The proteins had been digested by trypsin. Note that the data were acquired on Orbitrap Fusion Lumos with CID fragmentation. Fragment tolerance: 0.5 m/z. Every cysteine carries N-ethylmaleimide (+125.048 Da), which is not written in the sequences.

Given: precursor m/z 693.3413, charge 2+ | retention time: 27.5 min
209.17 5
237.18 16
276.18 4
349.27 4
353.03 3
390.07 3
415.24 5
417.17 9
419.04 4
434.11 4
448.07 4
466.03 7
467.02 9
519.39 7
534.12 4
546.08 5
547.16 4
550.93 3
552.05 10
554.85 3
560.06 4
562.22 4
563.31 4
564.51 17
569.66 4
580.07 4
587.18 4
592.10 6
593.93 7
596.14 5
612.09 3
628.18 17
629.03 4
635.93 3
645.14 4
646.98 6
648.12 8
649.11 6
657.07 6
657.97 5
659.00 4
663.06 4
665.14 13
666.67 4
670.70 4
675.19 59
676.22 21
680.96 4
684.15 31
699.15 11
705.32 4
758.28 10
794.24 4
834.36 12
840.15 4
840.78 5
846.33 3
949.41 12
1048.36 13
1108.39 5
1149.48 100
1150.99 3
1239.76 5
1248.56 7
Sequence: HVTVDEINEAMK (prob. 99%)
Modifications: none
Chemical formula: C58H96N16O21S
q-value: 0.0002
Stretches of unproven order: N8-E9, M11-K12
Ion assignments:
y3 349.27
y5 592.10
y6 705.32
y7 834.36
y8 949.41
y9 1048.36
y10 1149.48
y11 1248.56
b2 237.18
b5 552.05
b7 794.24
b10 1108.39
b4-H2O 419.04
b5-H2O 534.12
a2 209.17
precursor-H2O 2+ 684.15